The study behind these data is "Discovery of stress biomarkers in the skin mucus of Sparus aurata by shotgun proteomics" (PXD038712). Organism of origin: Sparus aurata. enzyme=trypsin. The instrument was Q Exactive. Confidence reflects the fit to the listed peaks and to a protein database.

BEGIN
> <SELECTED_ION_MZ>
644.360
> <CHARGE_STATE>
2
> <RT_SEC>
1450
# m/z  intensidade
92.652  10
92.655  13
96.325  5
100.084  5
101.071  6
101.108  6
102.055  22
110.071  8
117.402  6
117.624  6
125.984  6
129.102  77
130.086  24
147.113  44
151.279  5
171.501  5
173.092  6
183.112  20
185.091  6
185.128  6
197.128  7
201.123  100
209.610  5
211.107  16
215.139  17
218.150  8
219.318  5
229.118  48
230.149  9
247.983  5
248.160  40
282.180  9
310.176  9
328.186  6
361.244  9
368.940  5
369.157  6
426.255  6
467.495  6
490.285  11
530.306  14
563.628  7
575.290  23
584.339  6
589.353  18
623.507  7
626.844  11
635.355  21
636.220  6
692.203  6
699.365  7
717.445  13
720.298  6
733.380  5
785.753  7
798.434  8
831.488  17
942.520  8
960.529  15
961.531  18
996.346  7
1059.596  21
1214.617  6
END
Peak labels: 147.113 is y(1)+ +K | 248.160 is y(2)+ +T | 361.244 is y(3)+ +I | 490.285 is y(4)+ +E | 589.353 is y(5)+ +V | 717.445 is y(6)+ +K | 831.488 is y(7)+ +N | 960.529 is y(8)+ +E | 1059.596 is y(9)+ +V | 530.306 is y(9)++ | 229.118 is b(2)+ +EV | 328.186 is b(3)+ +V | 699.365 is b(6)+ +ENK | 798.434 is b(7)+ +V | 129.102 is y(1)-H2O+ | 130.086 is y(1)-NH3+ | 230.149 is y(2)-H2O+ | 942.520 is y(8)-H2O+ | 211.107 is b(2)-H2O+ | 310.176 is b(3)-H2O+ | 102.055 is a(1)+ | 201.123 is a(2)+ | 635.355 is prec-H2O++ | 197.128 is internal IT-H2O | 215.139 is internal IT | 101.108 is imm(K) | 961.531 is y(8)+ isotope
Top hit: EVVENKVEITK (prob. 0.99)
Monoisotopic mass: 1286.7082 Da
Bond coverage: 9 of 10
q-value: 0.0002
Order not fixed by the main ion series: E1-V2